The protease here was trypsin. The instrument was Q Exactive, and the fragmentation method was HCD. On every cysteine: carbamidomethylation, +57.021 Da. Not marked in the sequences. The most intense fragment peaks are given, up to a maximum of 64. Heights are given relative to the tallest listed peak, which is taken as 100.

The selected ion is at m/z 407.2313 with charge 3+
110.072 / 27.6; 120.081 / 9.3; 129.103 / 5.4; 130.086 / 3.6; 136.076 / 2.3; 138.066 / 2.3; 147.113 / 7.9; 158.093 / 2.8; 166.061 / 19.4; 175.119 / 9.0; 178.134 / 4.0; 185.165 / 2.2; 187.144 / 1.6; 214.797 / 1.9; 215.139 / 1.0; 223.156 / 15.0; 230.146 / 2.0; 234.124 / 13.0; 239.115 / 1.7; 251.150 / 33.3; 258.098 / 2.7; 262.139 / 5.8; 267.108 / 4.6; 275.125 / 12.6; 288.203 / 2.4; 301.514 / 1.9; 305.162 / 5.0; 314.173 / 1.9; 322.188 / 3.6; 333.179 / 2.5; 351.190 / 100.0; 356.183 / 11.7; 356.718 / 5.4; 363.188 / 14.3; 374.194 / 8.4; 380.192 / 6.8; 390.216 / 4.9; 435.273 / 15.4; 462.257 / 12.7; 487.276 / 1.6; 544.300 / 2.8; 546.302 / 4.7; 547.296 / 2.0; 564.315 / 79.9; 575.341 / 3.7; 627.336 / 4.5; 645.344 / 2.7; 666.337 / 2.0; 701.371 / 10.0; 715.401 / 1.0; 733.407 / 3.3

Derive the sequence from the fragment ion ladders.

The neutral mass of the precursor (m/z 407.2313, 3+) is 1218.672 Da.

Take water plus a proton (19.018) as the start and read the y series from the C-terminus:
y1 147.113: +128.095 = K
y2 262.139: +115.026 = D
y3 363.188: +101.049 = T
y4 462.257: +99.069 = V
y5 575.341: +113.084 = L/I
y7 733.407: +158.066 = a gap that fits A + S, or G + T (order open)
Remainder from the last y ion to MH+: 486.27 = a gap, left open

b series, read from the N-terminus, starting from a proton (1.007):
b2 275.125: +274.118 = tentatively H + H
b3 374.194: +99.069 = V
b4 487.276: +113.082 = L/I
b5 544.300: +57.024 = G
b6 645.344: +101.044 = T

The steps fix [274.118 Da]VLGTLVTDK, where a mass stands for residues that they leave open. L = Leu or Ile.

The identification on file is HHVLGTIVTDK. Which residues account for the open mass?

274.118 = HH (calculated 274.118)
The peptide's calculated mass is 1218.672 Da.

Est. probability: 0.99
Interpreted peaks: 147.11 is y1, 262.14 is y2, 363.19 is y3, 462.26 is y4, 575.34 is y5, 733.41 is y7, 275.13 is b2, 138.07 is b2^2, 374.19 is b3, 487.28 is b4, 544.30 is b5, 645.34 is b6, 129.10 is y1-18, 130.09 is y1-17, 715.40 is y7-18, 356.18 is b3-18, 627.34 is b6-18, 314.17 is b6-18^2, 110.07 is immonium H